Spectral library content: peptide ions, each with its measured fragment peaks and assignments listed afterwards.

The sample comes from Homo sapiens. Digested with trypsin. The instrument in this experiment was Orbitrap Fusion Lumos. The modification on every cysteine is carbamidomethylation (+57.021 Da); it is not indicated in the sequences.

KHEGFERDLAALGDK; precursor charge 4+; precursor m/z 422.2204
110.07:14 [imm(H)];
120.08:6 [imm(F)];
129.10:26 [y1-H2O];
130.09:19 [y1-NH3];
147.11:37 [y1];
157.13:11 [int LA-CO];
173.06:3 [int GD];
185.13:6 [int LA];
216.63:6 [y4²⁺];
226.12:9;
231.12:21;
240.13:6;
244.13:4 [y2-H2O];
245.11:3 [y2-NH3];
249.10:4 [int HE-H2O];
249.13:17 [b2-NH3];
262.14:28 [y2];
266.16:8 [b2];
267.11:4 [int HE];
283.14:3;
286.14:5 [int LGD];
286.15:3 [int ER];
301.15:6 [y3-H2O];
319.16:100 [y3];
322.15:4;
328.15:11;
333.83:16 [b8³⁺];
352.13:4;
362.19:3;
371.52:4 [b9³⁺];
385.87:3;
395.20:5 [b3];
401.18:3 [int ERD];
432.25:43 [y4];
436.19:28;
491.72:27 [b8-NH3²⁺];
500.24:30 [b8²⁺];
503.28:28 [y5];
528.25:23;
542.78:23;
548.27:16 [b9-NH3²⁺];
556.78:32 [b9²⁺];
563.77:10;
578.30:11;
583.79:15 [b10-NH3²⁺];
592.30:39 [b10²⁺];
613.82:12;
619.31:6 [b11-NH3²⁺];
627.82:24 [b11²⁺];
646.34:4 [y12²⁺];
716.30:3;
734.31:12;
761.40:4;
789.39:7;
847.40:5;
860.43:7;
871.37:6;
890.44:3;
918.43:8;
956.46:3;
961.47:4;
989.47:7;
1055.50:6;
1126.53:3
Certainty: secure

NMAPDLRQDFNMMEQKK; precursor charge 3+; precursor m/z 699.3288
104.05:6 [imm(M)];
110.07:5;
123.90:5;
125.07:4;
129.10:18 [y1-H2O];
130.09:5 [y1-NH3];
141.43:4;
147.11:5 [y1];
153.07:8;
170.09:57;
178.28:14;
183.65:4;
188.47:5;
201.07:6;
218.09:6;
218.10:57 [a2];
229.06:21 [b2-NH3];
239.15:9;
240.13:11;
241.06:6;
246.09:74 [b2];
258.09:16;
261.30:5;
275.21:21 [y2];
282.09:6;
287.81:6;
299.12:5 [b3-H2O];
300.10:6 [b3-NH3];
317.13:37 [b3];
360.91:5;
387.63:5;
389.48:6;
483.01:5;
519.77:6;
521.25:5;
527.86:6;
532.31:7 [y4];
564.29:11;
592.80:24;
593.30:56;
593.96:11 [y14³⁺];
621.28:6;
635.34:7;
635.84:8;
644.32:5;
649.84:9;
663.35:10 [y5];
725.36:7 [int PDLRQD];
775.39:6 [y12-H2O²⁺];
784.39:49 [y12²⁺];
841.91:8 [y13²⁺];
882.42:12;
890.43:81 [y14²⁺];
890.93:100 [y14²⁺ isotope];
918.44:7;
925.95:55 [y15²⁺];
958.58:7;
986.47:7;
991.50:5;
996.96:9;
1056.50:7;
1378.59:7;
1631.46:6;
1938.12:6
Certainty: secure